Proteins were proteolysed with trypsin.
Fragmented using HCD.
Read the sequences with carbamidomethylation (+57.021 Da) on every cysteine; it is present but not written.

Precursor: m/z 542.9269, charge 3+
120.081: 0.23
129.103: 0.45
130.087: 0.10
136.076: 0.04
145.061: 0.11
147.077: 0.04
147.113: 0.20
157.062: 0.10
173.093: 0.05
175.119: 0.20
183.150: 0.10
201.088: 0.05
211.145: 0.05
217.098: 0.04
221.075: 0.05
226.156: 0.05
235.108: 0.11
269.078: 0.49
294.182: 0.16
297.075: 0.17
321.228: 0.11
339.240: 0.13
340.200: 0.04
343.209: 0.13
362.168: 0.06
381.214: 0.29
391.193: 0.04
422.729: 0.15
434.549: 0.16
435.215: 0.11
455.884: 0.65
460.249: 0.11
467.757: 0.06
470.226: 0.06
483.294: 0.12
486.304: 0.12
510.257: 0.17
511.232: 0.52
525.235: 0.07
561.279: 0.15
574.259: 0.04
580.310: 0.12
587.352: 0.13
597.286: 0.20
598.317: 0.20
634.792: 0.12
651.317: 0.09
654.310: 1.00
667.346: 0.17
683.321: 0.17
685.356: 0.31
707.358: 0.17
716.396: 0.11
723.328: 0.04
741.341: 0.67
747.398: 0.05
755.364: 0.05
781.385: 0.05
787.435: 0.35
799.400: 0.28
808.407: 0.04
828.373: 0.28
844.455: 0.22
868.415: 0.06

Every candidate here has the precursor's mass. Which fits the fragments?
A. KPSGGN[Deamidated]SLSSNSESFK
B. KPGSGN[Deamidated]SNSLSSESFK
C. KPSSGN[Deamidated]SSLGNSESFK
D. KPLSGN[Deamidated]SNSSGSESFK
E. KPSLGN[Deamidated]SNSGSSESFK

Candidate D. Matched ions (b and y): 6 for A, 6 for B, 6 for C, 14 for D and 12 for E.

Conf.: 98%
Fragment annotation: 120.08 (immonium F); 129.10 (y1-18); 130.09 (y1-17); 145.06 (int. SG); 147.11 (y1); 183.15 (int. PL-28); 211.15 (int. PL); 217.10 (int. SF-18); 226.16 (b2); 235.11 (int. SF); 294.18 (y2); 321.23 (b3-18); 339.24 (b3); 362.17 (y7-18^2); 381.21 (y3); 391.19 (b8-18^2); 470.23 (int. PLSGN[Deamidated]); 483.29 (b5); 510.26 (y4); 580.31 (b6-18); 597.29 (y5); 598.32 (b6); 654.31 (y6); 667.35 (b7-18); 685.36 (b7); 723.33 (y7-18); 741.34 (y7); 781.39 (b8-18); 799.40 (b8); 828.37 (y8); 868.42 (b9-18)